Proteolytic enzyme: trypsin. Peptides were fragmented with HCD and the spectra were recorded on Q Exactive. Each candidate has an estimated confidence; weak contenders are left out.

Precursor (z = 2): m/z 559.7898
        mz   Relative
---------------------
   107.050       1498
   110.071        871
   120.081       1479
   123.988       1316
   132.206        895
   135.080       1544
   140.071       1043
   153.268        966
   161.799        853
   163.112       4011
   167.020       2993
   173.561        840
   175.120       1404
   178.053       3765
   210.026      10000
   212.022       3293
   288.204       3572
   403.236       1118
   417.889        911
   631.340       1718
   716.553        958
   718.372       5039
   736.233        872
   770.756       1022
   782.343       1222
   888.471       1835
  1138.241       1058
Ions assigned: 175.120 is y1; 288.204 is y2; 403.236 is y3; 631.340 is y5; 718.372 is y6; 888.471 is y8
Peptide candidates:
- ETGLSLDDLR, confident, 99%
Molecular formula: C46H79N13O19; Mass error: +3.2 ppm; Matched intensity: 26%; Bonds covered: 6 of 9; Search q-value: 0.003; Neutral mass: 1117.565 Da; Residues whose order the peaks leave open: E1-T2, G3-L4, L6-D7